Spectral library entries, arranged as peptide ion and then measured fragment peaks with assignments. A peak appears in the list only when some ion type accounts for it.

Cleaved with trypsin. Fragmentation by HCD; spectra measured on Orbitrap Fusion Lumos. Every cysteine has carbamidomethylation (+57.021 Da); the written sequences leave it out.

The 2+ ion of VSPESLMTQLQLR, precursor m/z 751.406
159.113	150	a2
173.129	189	internal SL-CO
175.119	238	y1
185.093	85	internal SP
187.108	115	b2
199.108	492	internal PE-CO
201.124	137	internal SL
227.103	754	internal PE
242.151	151	internal QL
288.204	189	y2
296.125	156	internal SPE-H2O
314.136	562	internal SPE
416.263	221	y3
427.220	211	internal PESL
529.347	251	y4
558.260	101	internal PESLM
649.352	236	y11-H2O++
657.405	288	y5
658.357	722	y11++
758.453	903	y6
889.493	999	y7
1002.578	327	y8
1089.609	741	y9
1218.650	227	y10
1315.705	119	y11
Estimated probability: 0.99

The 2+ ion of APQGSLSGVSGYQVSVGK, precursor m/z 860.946
101.071	345	Imm-Q
129.103	929	y1-H2O
130.087	206	y1-NH3
136.076	999	Imm-Y
141.103	493	a2
147.113	486	y1
169.098	273	b2
173.129	245	internal SL-CO
186.124	243	y2-H2O
201.124	251	internal SL
204.135	696	y2
226.119	479	internal PQ
283.141	278	internal PQG
303.203	230	y3
390.236	733	y4
441.211	227	b5
489.305	211	y5
797.417	249	b9
825.431	380	y17++
837.446	221	y8
924.480	484	y9
1080.569	506	y11
1167.598	475	y12
1424.744	251	y15
Estimated probability: 0.99

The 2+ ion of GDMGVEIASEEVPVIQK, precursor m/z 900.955
104.053	89	Imm-M
129.103	371	y1-H2O
130.087	101	y1-NH3
147.113	180	y1
197.129	141	internal VP
258.146	151	y2-NH3
275.172	158	y2
286.141	110	internal GVE
361.119	151	b4
388.257	231	y3
432.193	154	a5
438.273	99	internal PVIQ
460.188	163	b5
584.379	999	y5
589.231	181	b6
683.447	114	y6
812.489	88	y7
941.531	101	y8
1028.565	310	y9
1099.601	458	y10
1212.687	172	y11
1341.728	175	y12
Estimated probability: 0.99